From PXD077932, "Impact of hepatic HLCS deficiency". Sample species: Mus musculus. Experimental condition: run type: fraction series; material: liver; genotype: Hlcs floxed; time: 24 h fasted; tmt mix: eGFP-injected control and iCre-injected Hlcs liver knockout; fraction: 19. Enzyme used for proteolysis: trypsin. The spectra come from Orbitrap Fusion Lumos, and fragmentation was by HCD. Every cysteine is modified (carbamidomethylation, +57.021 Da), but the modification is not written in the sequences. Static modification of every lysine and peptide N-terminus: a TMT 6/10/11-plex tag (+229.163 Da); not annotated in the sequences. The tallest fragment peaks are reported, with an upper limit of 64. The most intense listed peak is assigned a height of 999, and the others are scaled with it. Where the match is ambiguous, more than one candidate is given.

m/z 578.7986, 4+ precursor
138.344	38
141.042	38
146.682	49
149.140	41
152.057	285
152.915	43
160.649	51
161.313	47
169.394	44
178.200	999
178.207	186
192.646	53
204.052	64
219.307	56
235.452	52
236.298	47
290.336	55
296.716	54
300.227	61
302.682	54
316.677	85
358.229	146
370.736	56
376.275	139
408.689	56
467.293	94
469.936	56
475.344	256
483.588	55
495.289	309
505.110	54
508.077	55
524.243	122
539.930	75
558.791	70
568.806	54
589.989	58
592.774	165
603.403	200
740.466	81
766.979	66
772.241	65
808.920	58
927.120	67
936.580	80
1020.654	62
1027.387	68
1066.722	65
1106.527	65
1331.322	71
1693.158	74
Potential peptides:
1. QHHEDGNHQM[+15.9949]LHQVK [0.99]
Chemical formula: C92[13C]8H156N30[15N]2O29S | Intensity explained: 33% | Cleavages seen: 9 of 14 | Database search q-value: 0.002 | Protein match: Beta-mannosidase (Manba, Q8K2I4) | Residues: 586-600 | Protein's organism: Mus musculus | Measured neutral mass: 2311.165 Da
Fragment ions:
ion	m/z
y1	376.275
y2	475.344
y3	603.403
y4	740.466
y4²⁺	370.736
b1	358.229
b2	495.289
b3²⁺	316.677
b7²⁺	524.243
b8²⁺	592.774
y6-CH4SO	936.580
a2	467.293